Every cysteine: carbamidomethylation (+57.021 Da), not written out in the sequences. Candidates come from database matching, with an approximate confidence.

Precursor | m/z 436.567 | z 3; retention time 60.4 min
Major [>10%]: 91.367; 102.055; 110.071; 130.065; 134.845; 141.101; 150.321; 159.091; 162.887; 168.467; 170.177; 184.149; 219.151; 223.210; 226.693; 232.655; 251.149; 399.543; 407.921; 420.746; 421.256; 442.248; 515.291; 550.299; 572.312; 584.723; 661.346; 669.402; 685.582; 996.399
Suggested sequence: HLAVEWGPSGVR
Estimated confidence: probable, 90%
Not ruled out: none
Formula: C59H90N18O16 | Theoretical neutral mass: 1306.6782 Da | Intensity explained: 37% | Backbone bonds with an ion: 5 of 11 | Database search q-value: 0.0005 | Protein match: Peroxisomal 2,4-dienoyl-CoA reductase [(3E)-enoyl-CoA-producing] (DECR2, A0A671WMU6) | Organism: Sparus aurata | Neutral mass: 1306.679 Da
Matched peaks: 102.055 (imm. E), 110.071 (imm. H), 159.091 (imm. W), 251.149 (b_2), 421.256 (b_4), 515.291 (y_5), 550.299 (b_5), 572.312 (y_6)

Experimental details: The sample material stems from Sparus aurata. Enzymatic digestion was performed using trypsin. Instrument used: Q Exactive.